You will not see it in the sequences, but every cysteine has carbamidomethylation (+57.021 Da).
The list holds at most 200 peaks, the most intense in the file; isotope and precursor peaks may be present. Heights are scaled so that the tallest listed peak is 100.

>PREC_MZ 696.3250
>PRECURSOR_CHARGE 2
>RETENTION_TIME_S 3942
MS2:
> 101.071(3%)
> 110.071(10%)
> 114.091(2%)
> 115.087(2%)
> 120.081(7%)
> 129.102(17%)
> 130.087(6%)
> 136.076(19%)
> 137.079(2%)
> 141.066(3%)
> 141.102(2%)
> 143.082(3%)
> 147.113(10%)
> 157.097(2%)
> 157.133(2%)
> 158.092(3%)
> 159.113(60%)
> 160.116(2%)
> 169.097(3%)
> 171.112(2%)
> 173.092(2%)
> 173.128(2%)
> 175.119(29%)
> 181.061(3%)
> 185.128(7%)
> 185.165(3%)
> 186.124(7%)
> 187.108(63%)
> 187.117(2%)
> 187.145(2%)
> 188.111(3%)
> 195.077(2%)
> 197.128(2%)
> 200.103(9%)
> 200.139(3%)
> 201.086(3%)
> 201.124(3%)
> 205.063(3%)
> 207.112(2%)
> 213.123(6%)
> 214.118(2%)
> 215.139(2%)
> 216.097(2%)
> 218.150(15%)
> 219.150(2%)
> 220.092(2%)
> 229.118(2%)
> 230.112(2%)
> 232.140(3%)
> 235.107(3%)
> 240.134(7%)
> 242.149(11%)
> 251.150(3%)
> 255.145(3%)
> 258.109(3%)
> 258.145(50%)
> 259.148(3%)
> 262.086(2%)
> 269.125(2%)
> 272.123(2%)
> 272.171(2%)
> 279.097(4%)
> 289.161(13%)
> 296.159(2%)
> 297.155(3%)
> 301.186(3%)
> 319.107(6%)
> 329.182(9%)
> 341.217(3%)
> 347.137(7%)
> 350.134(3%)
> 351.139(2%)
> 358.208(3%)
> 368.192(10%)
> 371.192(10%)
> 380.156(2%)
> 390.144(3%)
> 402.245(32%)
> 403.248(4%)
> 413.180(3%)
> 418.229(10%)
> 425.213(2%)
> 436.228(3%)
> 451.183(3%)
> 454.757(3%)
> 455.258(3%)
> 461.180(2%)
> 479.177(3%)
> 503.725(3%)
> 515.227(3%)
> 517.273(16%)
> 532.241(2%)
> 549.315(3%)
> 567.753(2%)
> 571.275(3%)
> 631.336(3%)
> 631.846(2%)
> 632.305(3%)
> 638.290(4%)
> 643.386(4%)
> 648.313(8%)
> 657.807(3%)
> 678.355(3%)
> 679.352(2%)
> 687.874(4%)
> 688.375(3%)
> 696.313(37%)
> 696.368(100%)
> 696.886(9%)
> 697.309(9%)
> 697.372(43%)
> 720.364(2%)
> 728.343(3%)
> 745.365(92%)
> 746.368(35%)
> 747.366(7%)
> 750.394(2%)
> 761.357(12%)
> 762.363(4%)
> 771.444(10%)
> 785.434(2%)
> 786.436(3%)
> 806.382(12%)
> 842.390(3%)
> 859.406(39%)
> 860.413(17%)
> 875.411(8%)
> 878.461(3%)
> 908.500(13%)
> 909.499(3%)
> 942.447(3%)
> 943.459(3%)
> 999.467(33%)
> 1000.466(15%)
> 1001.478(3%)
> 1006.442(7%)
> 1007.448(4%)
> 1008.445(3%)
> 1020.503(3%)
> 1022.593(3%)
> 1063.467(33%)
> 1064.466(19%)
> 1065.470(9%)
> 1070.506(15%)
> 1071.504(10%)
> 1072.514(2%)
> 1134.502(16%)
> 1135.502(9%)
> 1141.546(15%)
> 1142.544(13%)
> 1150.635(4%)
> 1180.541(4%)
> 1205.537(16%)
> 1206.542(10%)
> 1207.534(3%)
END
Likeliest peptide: SVAAGM(+15.99)NPMDLNR
Match confidence: very strong, 99%
Calculated mass: 1390.6333 Da | Error: +1.5 ppm | Backbone bonds with an ion: 11 of 12
Peak labels: 175.12 y1, 289.16 y2, 402.25 y3, 517.27 y4, 648.31 y5, 745.37 y6, 859.41 y7, 1006.44 y8, 503.73 y8^2, 1063.47 y9, 532.24 y9^2, 1134.50 y10, 567.75 y10^2, 1205.54 y11, 187.11 b2, 258.15 b3, 329.18 b4, 158.09 y1-17, 728.34 y6-17, 942.45 y8-64, 999.47 y9-64, 1070.51 y10-64, 1141.55 y11-64, 169.10 b2-18, 240.13 b3-18, 368.19 b5-18, 515.23 b6-18, 159.11 a2, 301.19 a4, 115.09 internal AA-28, 143.08 internal AA, 171.11 internal VA, 200.10 internal AAG, 201.12 internal DL-28, 205.06 internal GM(+15.99), 229.12 internal DL, 242.15 internal VAA, 262.09 internal M(+15.99)N, 319.11 internal GM(+15.99)N, 347.14 internal AAGM(+15.99), 390.14 internal AGM(+15.99)N, 160.12 a2 M+1, 188.11 b2 M+1, 259.15 b3 M+1, 403.25 y3 M+1, 746.37 y6 M+1, 747.37 y6 M+2, 860.41 y7 M+1, 1000.47 y9-64 M+1, 1001.48 y9-64 M+2, 1007.45 y8 M+1, 1008.45 y8 M+2, 1064.47 y9 M+1, 1065.47 y9 M+2, 1071.50 y10-64 M+1, 1072.51 y10-64 M+2, 1135.50 y10 M+1, 1142.54 y11-64 M+1, 1206.54 y11 M+1

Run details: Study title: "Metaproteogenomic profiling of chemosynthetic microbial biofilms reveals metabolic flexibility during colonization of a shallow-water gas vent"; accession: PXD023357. Recorded for this sample: organism: microbial mat metagenome (Epsilon- and Gammaproteobacteria); material: filamentous microbial biofilm; setting: shallow-water marine gas vent, about 3 m depth; extract: total protein, Laemmli buffer and urea, in-gel trypsin digest; method: label-free nanoLC-MS/MS, C18, Q Exactive HF, data-dependent acquisition. Proteins were digested with trypsin.